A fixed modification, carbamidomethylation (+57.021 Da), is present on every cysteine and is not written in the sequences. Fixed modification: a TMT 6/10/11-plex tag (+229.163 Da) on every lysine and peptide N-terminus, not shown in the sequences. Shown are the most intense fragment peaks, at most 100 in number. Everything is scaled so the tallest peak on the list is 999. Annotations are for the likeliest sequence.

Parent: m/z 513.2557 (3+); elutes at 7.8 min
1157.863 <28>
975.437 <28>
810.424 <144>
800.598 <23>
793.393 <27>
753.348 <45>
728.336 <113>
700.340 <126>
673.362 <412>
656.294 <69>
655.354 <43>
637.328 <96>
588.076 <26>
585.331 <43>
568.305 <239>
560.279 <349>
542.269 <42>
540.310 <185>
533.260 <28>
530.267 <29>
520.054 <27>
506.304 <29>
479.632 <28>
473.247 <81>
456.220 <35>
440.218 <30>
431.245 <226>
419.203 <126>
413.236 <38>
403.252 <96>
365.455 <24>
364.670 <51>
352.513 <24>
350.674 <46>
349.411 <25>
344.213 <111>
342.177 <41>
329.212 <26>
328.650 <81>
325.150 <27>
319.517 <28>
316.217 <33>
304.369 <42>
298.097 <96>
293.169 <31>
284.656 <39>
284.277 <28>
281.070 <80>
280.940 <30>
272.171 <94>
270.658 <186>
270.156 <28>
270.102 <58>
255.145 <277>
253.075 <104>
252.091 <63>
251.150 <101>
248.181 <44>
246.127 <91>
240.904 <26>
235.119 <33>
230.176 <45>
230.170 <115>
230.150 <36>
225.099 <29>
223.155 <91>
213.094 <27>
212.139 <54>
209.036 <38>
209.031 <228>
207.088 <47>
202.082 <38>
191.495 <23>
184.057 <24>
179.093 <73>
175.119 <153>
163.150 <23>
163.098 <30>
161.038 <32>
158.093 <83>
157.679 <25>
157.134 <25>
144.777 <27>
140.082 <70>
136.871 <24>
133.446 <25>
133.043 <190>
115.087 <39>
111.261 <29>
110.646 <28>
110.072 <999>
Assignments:
110.072  H immonium
133.043  C(cam) immonium
158.093  y(1)-NH3
175.119  y(1)
202.082  SN internal
207.088  SH-H2O internal
223.155  HL-CO internal
225.099  SH internal
230.170  whole tag
251.150  HL internal
255.145  y(2)-NH3
270.102  HC-CO internal
272.171  y(2)
284.656  b(3)²⁺
298.097  HC internal
316.217  a(1)
342.177  y(3)-NH3
344.213  b(1)
364.670  b(4)²⁺
403.252  a(2)
413.236  b(2)-H2O
431.245  b(2)
456.220  y(4)-NH3
473.247  y(4)
533.260  b(7)²⁺
540.310  a(3)
542.269  y(5)-H2O
560.279  y(5)
568.305  b(3)
655.354  y(6)-H2O
673.362  y(6)
700.340  a(4)
728.336  b(4)
793.393  y(7)-NH3
810.424  y(7)
Shortlist:
* NSHCHLSNSPR: 99%
Modifications: only the fixed ones | Error: +2.2 ppm | Matched intensity: 65% | Bonds covered: 9 of 10 | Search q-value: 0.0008 | Species: Homo sapiens | Stretches of unproven order: N8-S9

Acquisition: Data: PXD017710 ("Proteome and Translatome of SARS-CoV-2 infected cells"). Sample source (organism): Homo sapiens. The digest was prepared with trypsin. MS instrument: Q Exactive HF | fragmentation: HCD.